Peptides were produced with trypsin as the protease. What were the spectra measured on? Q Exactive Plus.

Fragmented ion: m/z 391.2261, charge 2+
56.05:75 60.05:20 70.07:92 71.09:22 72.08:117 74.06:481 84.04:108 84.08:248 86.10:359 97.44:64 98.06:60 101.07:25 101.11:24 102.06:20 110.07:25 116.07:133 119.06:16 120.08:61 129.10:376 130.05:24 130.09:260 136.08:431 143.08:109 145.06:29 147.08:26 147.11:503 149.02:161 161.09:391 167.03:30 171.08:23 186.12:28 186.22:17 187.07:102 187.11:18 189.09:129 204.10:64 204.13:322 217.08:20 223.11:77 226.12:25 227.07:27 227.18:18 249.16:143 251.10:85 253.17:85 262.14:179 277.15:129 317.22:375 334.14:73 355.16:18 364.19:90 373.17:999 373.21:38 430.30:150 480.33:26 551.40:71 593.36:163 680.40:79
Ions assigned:
60.05: S immonium
74.06: a1
84.08: K-NH3 immonium
86.10: L/I immonium
101.11: K immonium
129.10: y1-H2O
130.09: y1-NH3
136.08: Y immonium
147.11: y1
161.09: a2
171.08: b2-H2O
186.12: y2-H2O
187.11: y2-NH3
189.09: b2
204.13: y2
223.11: int SY-CO
249.16: int YI-CO
251.10: int SY
277.15: int YI
317.22: y3
334.14: b3-H2O
364.19: int SYI
430.30: y4
593.36: y5
680.40: y6
First choice: TSYIIGK
P(correct): 0.99
Next best: none in contention
Modified residues: none
Molecular formula: C36H60N8O11
Theoretical neutral mass: 780.4382 Da
Error: -0.6 ppm
Explained intensity: 63%
Bonds covered: 6 of 6
Observed mass: 780.438 Da
Order not fixed by the main ion series: none